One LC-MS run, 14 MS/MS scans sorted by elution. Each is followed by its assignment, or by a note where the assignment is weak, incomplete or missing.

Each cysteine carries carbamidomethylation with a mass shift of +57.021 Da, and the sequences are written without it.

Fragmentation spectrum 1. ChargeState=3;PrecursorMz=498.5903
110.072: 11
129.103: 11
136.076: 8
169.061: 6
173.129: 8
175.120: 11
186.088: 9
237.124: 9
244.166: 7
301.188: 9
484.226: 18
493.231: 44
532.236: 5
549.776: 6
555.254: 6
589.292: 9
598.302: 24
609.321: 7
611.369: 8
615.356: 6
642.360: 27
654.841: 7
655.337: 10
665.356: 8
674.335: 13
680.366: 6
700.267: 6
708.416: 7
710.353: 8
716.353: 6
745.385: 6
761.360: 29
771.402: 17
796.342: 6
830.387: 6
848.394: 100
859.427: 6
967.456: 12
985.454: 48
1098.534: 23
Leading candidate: GQLPLHSSCNVGPK
Conf.: near certain, 99%
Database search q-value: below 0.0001
Fragment assignments:
110.07: Imm-H
129.10: y1-H2O+
169.06: b2-NH3+
186.09: b2+
244.17: y2+
301.19: y3+
484.23: y9-H2O++
493.23: y9++
549.78: y10++
589.29: y11-H2O++
598.30: y11++
654.84: y12++
655.34: y12++ iso1
674.34: y6+
710.35: y13-NH3++
761.36: y7+
830.39: y8-H2O+
848.39: y8+
985.45: y9+
1098.53: y10+

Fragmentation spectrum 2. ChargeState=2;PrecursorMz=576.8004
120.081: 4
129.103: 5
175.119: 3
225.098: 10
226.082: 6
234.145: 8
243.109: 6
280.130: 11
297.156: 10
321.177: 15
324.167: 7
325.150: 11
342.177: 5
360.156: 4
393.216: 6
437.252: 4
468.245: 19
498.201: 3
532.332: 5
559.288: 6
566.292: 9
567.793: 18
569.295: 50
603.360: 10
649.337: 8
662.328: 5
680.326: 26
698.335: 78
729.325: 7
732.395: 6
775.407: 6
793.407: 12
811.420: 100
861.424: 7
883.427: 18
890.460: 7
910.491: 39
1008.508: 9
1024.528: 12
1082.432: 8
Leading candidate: QNVLETFSSK
Conf.: near certain, 99%
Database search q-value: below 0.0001
Species: Toxoplasma gondii
Fragment assignments:
120.08: Imm-F
129.10: y1-H2O+
225.10: b2-H2O+
226.08: b2-NH3+
234.15: y2+
243.11: b2+
321.18: y3+
324.17: b3-H2O+
325.15: b3-NH3+
342.18: b3+
437.25: b4-H2O+
468.25: y4+
566.29: b5-H2O+
567.79: precursor-H2O++
569.30: y5+
680.33: y6-H2O+
698.34: y6+
793.41: y7-H2O+
811.42: y7+
910.49: y8+
1024.53: y9+

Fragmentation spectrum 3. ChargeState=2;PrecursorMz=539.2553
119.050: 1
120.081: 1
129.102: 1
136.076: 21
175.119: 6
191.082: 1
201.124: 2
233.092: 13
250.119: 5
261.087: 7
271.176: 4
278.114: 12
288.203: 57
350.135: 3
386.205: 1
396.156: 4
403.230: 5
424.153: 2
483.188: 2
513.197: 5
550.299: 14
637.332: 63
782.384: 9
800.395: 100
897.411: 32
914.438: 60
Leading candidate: YNYSFDIR
Conf.: near certain, 99%
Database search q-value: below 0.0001
Fragment assignments:
120.08: Imm-F
136.08: Imm-Y
175.12: y1+
250.12: a2+
261.09: b2-NH3+
271.18: y2-NH3+
278.11: b2+
288.20: y2+
350.14: int(SFD)
386.21: y3-NH3+
403.23: y3+
424.15: b3-NH3+
513.20: int(YSFD)
550.30: y4+
637.33: y5+
782.38: y6-H2O+
800.40: y6+
897.41: y7-NH3+
914.44: y7+

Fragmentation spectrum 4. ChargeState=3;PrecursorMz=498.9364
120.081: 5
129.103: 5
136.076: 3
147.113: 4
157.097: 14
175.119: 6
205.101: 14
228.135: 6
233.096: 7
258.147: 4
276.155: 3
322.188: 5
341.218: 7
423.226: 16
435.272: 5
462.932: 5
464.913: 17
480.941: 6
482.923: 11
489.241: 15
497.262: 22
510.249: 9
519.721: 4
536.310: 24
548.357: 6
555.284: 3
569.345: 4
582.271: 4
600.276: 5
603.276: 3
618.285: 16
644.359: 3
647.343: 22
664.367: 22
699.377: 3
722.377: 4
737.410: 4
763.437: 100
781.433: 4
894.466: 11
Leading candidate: LHALLTDLEEQGR
Conf.: very likely, 90%
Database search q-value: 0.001
Fragment assignments:
175.12: y1+
322.19: b3+
435.27: b4+
489.24: y4+
548.36: b5+
600.28: y5-H2O+
618.29: y5+
Probably mixed in: TMVQLFEK (2+, m/z 498.27): y1+ 147.11, b2+ 233.10, y2+ 276.16, y3+ 423.23, y4+ 536.31, y5+ 664.37, y6+ 763.44

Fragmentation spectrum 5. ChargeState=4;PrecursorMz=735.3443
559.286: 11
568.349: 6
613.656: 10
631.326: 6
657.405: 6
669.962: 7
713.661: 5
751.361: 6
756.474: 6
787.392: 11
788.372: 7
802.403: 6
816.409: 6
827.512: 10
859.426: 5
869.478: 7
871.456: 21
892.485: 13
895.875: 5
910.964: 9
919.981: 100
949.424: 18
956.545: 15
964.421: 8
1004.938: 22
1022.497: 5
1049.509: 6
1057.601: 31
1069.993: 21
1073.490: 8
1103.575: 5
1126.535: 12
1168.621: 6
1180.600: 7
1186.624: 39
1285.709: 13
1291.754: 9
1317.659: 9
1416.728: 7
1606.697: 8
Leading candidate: DADGSLQILQGPHGDEEVIACREDDAK
Conf.: toss-up, 60%
Fragment assignments:
713.66: y19+++
751.36: y20+++
949.42: y17++
964.42: y8+
1004.94: y18-NH3++
1069.99: y19++
1126.54: y20++
1606.70: y14+

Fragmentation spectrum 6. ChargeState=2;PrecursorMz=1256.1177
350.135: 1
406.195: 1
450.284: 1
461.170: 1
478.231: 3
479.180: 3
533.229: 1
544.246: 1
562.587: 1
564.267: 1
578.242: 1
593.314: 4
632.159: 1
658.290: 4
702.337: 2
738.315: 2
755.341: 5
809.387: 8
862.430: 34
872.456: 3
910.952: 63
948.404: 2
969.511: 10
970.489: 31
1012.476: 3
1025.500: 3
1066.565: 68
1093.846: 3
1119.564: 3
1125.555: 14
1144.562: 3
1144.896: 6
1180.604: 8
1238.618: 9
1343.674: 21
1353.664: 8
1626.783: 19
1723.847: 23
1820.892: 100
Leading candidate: EGYEIVPPPADYNPPPSSAAAAAAR
Conf.: very likely, 90%
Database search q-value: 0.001
Species: Toxoplasma gondii
Fragment assignments:
350.14: b3+
406.20: int(YEI)
461.17: b4-H2O+
478.23: int(PPPAD)
479.18: b4+
862.43: y18++
872.46: y10+
910.95: y19++
969.51: y11+
1066.57: y12+
1180.60: y13+
1343.67: y14+
1626.78: y17+
1723.85: y18+
1820.89: y19+

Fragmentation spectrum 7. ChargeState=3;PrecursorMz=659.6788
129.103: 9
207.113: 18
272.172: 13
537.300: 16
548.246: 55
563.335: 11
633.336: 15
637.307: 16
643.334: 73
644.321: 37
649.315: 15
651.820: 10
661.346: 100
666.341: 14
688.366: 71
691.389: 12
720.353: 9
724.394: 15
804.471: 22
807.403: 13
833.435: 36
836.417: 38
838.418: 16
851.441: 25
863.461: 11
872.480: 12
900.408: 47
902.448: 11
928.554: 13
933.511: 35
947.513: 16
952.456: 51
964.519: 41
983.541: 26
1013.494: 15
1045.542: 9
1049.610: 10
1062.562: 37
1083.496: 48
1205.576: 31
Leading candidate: IAPHAM(ox)ITLISM(ox)EYLNK
Conf.: very likely, 90%
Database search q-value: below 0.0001
Species: Toxoplasma gondii
Fragment assignments:
129.10: y1-H2O+
537.30: y4+
637.31: b6+
649.32: y5-NH3+
666.34: y5+
833.44: b8-H2O+
851.44: b8+
900.41: y7+
964.52: b9+
1013.49: y8+

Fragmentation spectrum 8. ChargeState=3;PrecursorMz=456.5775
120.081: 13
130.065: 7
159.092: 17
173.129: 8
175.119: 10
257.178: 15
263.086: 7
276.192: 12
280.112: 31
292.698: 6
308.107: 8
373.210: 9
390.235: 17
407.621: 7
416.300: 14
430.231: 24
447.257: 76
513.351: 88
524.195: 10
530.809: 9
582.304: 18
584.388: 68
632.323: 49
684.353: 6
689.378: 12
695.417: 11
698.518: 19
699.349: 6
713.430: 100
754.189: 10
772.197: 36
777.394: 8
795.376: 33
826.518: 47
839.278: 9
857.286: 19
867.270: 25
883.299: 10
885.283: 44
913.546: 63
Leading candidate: CFFSLEAPIKR
Conf.: near certain, 99%
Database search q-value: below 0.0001
Species: Toxoplasma gondii
Fragment assignments:
120.08: Imm-F
175.12: y1+
257.18: y4++
280.11: a2+
292.70: y5++
308.11: b2+
416.30: y3+
513.35: y4+
524.20: b4-H2O+
530.81: y9++
584.39: y5+
695.42: y6-H2O+
713.43: y6+
826.52: y7+
913.55: y8+

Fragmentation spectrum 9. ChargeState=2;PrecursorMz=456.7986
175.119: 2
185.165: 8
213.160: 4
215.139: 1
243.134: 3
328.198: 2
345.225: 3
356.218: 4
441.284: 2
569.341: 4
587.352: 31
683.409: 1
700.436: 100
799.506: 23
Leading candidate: IVIELLGR
Conf.: near certain, 99%
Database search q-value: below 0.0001
Fragment assignments:
175.12: y1+
185.17: a2+
213.16: b2+
215.14: int(IE-CO)
243.13: int(IE)
328.20: y3-NH3+
345.23: y3+
356.22: int(IEL)
441.28: y4-NH3+
569.34: y5-H2O+
587.35: y5+
683.41: y6-NH3+
700.44: y6+
799.51: y7+

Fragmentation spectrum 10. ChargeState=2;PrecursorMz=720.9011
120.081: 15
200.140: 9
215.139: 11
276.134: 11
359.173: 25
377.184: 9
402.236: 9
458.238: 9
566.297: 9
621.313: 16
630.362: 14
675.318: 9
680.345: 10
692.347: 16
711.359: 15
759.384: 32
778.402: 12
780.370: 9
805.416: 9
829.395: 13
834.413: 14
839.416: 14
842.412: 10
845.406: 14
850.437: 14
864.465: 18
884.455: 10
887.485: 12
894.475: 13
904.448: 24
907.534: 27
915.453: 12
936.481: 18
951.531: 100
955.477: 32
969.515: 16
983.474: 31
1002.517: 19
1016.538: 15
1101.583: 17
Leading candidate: FQTIPFNVYALK
Conf.: very likely, 90%
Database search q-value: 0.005
Species: Homo sapiens
Fragment assignments:
120.08: Imm-F
276.13: b2+
359.17: b3-H2O+
377.18: b3+
458.24: int(PFNV)
951.53: y8+

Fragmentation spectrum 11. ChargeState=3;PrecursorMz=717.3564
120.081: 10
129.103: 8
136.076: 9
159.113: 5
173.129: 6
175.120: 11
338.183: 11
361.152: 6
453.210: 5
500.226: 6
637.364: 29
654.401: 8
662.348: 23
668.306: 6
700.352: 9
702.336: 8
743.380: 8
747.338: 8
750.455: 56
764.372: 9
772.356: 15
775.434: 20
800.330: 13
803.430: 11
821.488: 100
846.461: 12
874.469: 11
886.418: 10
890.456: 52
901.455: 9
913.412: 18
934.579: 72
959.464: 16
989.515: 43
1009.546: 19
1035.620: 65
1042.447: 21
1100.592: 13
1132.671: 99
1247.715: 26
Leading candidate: SICLSCLAQQVDITEGISR
Conf.: very likely, 90%
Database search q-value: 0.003
Species: Toxoplasma gondii
Fragment assignments:
173.13: a2+
175.12: y1+
361.15: b3+
662.35: y6+
775.43: y7+
890.46: y8+
989.52: y9+

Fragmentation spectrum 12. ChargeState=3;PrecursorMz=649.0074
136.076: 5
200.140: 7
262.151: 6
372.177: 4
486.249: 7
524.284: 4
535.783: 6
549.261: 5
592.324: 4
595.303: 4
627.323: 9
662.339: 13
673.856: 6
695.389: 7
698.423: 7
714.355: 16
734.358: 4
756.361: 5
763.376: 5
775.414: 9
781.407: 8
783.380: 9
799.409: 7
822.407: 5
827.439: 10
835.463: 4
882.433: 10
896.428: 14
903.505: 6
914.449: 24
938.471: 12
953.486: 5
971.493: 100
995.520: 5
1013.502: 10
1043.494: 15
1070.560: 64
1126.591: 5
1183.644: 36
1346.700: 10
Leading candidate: NLEELYLVGSLSHDISR
Conf.: near certain, 99%
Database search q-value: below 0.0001
Species: Homo sapiens
Fragment assignments:
136.08: Imm-Y
200.14: a2+
262.15: y2+
372.18: int(LEE)
486.25: y9++
535.78: y10++
592.32: y11++
627.32: y5+
673.86: y12++
714.36: y6+
827.44: y7+
953.49: y9-H2O+
971.49: y9+
1070.56: y10+
1183.64: y11+
1346.70: y12+
Probably mixed in: GEVLDYHTFVAADKFDSVFICR (4+, m/z 648.07): y4+ 595.30, y6+ 781.41, y7+ 896.43, y8+ 1043.49

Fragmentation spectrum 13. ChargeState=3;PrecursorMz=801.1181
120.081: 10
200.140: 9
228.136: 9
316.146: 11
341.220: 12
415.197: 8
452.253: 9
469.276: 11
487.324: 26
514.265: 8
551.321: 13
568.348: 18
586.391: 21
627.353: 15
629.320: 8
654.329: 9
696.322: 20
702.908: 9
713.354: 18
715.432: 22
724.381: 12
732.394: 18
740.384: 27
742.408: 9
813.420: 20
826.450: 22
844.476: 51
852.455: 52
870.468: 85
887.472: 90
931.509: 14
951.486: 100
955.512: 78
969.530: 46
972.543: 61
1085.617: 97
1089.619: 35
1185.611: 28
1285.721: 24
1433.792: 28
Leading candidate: QVIQVSSQVFSLLQEEVNLLK
Conf.: near certain, 99%
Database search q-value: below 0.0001
Species: Toxoplasma gondii
Fragment assignments:
120.08: Imm-F
200.14: a2+
228.14: b2+
341.22: b3+
452.25: b4-NH3+
469.28: b4+
487.32: y4+
551.32: b5-NH3+
568.35: b5+
586.39: y5+
715.43: y6+
742.41: b7+
844.48: y7+
852.46: b8-H2O+
870.47: b8+
955.51: y8-NH3+
969.53: b9+
972.54: y8+
1085.62: y9+
1185.61: b11-H2O+
1285.72: y11+

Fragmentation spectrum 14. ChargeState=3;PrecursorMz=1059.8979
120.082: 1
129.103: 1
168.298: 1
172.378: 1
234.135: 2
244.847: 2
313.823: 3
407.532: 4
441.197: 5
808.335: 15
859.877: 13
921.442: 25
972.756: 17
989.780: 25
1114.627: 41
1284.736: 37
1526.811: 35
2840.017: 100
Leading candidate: MYAEALELIPYTLAENAGLSPLEIVTDLK
Conf.: toss-up, 60%
Fragment assignments:
129.10: y1-H2O+
921.44: b8+
1114.63: y10+
1284.74: y12+

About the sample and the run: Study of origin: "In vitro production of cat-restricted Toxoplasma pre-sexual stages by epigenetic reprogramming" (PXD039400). Species in the dataset: Homo sapiens and Toxoplasma gondii RH. Infected human fibroblasts were lysed in cell lysis buffer. Proteins were stacked on a NuPAGE gel and digested in-gel with trypsin. NanoLC-MS/MS used a 200 cm µPAC column, a 360-min gradient and a Q Exactive HF. The sample: strain: RH AP2XII-1 mAID / AP2XI-2 mAID; material: infected human foreskin fibroblast cells; genotype: AP2XII-1 and AP2XI-2 conditional double knockdown (auxin-inducible degron); treatment: indole-3-acetic acid (AP2 depletion); time: 48 h; medium: DMEM with 10% fetal bovine serum. Peptides were generated by digestion with trypsin. MS/MS acquired on Q Exactive HF.